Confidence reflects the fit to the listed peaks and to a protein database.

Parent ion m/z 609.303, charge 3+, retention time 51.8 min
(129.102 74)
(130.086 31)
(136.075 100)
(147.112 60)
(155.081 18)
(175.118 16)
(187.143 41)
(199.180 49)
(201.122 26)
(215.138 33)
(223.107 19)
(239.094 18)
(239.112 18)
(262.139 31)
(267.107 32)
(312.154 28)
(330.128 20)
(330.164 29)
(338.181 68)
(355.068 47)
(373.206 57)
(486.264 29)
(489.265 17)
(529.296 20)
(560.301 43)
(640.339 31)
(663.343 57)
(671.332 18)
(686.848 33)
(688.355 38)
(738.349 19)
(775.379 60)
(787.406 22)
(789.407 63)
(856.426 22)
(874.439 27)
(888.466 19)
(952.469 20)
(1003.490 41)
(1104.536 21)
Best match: KTGQAPGFSYTQANIDK [high]
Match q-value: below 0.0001
Species: Sparus aurata
Residues the ladder does not order: K1-A5, P6-G7, N14-I15
Matched peaks:
129.102  y1-18
130.086  y1-17
136.075  imm(Y)
147.112  y1
262.139  y2
486.264  b5
489.265  y4
560.301  y5
640.339  b7
671.332  y6-17
688.355  y6
787.406  b8
789.407  y7
856.426  b9-18
874.439  b9
952.469  y8

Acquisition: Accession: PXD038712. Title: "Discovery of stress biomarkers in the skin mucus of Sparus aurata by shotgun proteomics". This sample is of Sparus aurata origin. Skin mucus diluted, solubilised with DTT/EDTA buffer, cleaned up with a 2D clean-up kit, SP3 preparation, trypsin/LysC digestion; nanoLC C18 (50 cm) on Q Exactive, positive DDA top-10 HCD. The sample: material: skin mucus; treatment: hypoxia. Enzyme: trypsin. Spectrometer: Q Exactive.